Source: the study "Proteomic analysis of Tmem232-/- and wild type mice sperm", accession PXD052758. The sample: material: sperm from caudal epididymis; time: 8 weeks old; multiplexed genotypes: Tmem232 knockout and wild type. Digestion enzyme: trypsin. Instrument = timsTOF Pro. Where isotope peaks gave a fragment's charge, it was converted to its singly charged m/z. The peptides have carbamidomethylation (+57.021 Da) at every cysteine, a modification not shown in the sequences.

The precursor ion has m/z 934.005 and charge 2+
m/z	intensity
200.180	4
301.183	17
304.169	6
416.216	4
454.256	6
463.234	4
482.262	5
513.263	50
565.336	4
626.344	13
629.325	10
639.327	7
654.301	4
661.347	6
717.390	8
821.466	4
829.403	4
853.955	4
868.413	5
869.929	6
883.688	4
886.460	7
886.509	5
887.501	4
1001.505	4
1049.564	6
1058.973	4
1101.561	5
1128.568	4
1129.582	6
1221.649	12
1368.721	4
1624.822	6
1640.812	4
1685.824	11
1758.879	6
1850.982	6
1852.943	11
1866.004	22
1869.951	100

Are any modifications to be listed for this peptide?
No reportable modification.

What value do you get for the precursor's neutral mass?
1865.995 Da, found by subtracting 1.00728 from the m/z and multiplying the difference by 2.

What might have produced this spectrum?
LLTGNFATYFIIPDPGK
Match probability: 99%

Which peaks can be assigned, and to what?
ion	m/z
y3	301.183
y4	416.216
y5	513.263
y6	626.344
y8	886.509
y9	1049.564
y11	1221.649
y12	1368.721
y15	1640.812
b7	717.390
b10	1128.568
b5-NH3	482.262
b6-NH3	629.325